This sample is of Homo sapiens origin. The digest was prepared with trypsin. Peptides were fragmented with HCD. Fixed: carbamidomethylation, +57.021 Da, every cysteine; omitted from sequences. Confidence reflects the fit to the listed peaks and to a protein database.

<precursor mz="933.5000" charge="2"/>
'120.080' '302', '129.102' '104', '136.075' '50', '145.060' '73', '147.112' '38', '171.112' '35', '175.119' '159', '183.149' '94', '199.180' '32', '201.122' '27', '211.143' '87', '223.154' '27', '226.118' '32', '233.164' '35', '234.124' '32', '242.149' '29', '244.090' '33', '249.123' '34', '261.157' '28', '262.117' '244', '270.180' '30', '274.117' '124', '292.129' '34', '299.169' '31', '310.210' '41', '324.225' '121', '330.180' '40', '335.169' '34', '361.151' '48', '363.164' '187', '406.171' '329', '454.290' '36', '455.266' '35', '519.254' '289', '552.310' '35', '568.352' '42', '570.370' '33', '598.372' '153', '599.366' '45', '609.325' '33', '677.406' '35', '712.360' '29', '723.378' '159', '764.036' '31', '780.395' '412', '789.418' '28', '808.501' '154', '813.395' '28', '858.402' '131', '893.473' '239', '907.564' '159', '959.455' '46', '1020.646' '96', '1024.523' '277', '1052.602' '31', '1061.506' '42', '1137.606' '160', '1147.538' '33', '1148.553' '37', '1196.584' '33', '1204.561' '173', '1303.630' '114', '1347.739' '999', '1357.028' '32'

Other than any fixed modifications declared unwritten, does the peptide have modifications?
Yes, report carbamylation on the N-terminus.

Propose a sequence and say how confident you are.
(+43.01)-TFNLPLLMLGGGGYTIR [99%]

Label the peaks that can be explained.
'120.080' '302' immonium F, '129.102' '104' none, '136.075' '50' immonium Y, '145.060' '73' b1, '147.112' '38' none, '171.112' '35' internal LG, '175.119' '159' y1, '183.149' '94' internal LP-CO, '199.180' '32' none, '201.122' '27' none, '211.143' '87' internal LP, '223.154' '27' none, '226.118' '32' none, '233.164' '35' none, '234.124' '32' internal FN-CO, '242.149' '29' none, '244.090' '33' none, '249.123' '34' none, '261.157' '28' none, '262.117' '244' internal FN, '270.180' '30' none, '274.117' '124' b2-H2O, '292.129' '34' b2, '299.169' '31' none, '310.210' '41' none, '324.225' '121' internal LPL, '330.180' '40' none, '335.169' '34' none, '361.151' '48' none, '363.164' '187' none, '406.171' '329' b3, '454.290' '36' none, '455.266' '35' internal PLLM, '519.254' '289' b4, '552.310' '35' y4, '568.352' '42' internal PLLML, '570.370' '33' none, '598.372' '153' none, '599.366' '45' none, '609.325' '33' y5, '677.406' '35' none, '712.360' '29' b6-NH3, '723.378' '159' y7, '764.036' '31' none, '780.395' '412' y8, '789.418' '28' none, '808.501' '154' none, '813.395' '28' none, '858.402' '131' none, '893.473' '239' y9, '907.564' '159' none, '959.455' '46' none, '1020.646' '96' none, '1024.523' '277' y10, '1052.602' '31' none, '1061.506' '42' none, '1137.606' '160' y11, '1147.538' '33' none, '1148.553' '37' none, '1196.584' '33' none, '1204.561' '173' none, '1303.630' '114' none, '1347.739' '999' y13, '1357.028' '32' none